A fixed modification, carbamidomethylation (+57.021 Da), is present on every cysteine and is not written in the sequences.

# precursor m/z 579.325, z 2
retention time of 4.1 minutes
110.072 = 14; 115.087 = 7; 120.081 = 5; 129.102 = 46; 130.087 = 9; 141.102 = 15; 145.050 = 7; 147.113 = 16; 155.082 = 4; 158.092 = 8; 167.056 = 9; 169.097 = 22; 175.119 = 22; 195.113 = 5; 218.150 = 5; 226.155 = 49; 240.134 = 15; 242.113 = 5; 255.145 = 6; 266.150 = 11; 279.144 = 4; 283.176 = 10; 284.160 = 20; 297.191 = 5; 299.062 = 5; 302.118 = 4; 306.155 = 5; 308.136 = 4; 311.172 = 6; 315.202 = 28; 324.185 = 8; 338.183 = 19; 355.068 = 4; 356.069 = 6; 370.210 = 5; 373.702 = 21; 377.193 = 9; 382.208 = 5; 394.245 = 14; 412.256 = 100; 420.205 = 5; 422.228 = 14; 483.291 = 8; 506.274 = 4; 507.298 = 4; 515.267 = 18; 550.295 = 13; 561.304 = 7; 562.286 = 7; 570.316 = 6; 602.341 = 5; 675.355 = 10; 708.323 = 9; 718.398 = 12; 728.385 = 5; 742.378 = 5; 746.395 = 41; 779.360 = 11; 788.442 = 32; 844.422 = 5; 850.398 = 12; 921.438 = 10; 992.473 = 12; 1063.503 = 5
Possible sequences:
1) SGPKPAHAPPAK	0.99
PTMs: none; Explained intensity: 68%; Species: Chlamydomonas reinhardtii; Precursor neutral mass: 1156.635 Da; Order not fixed by the main ion series: S1-G2, P5-H7
Ions assigned:
147.113  y1 +K
218.150  y2 +A
315.202  y3 +P
412.256  y4 +P
483.291  y5 +A
788.442  y8 +PAH
507.298  y10++ +PK
242.113  b3 +SGP
370.210  b4 +K
675.355  b7 +PAH
338.183  b7++
746.395  b8 +A
373.702  b8++
422.228  b9++ +P
506.274  b11++ +PA
129.102  y1-H2O
130.087  y1-NH3
297.191  y3-H2O
394.245  y4-H2O
728.385  b8-H2O
718.398  a8
570.316  precursor-H2O++
141.102  internal PA-CO
155.082  internal GP
169.097  internal PA
195.113  internal PP
226.155  internal PK
266.150  internal APP
283.176  internal GPK
306.155  internal PAH
377.193  internal PAHA
602.341  internal PKPAHA
110.072  H immonium

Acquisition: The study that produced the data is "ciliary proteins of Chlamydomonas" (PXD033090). The biological material was derived from Chlamydomonas reinhardtii. Sample conditions: strain: 21gr (CC-1690, mt+); genotype: wild type; material: cilia. Protein digestion was performed with trypsin. Fragmentation by HCD; spectra measured on Q Exactive HF.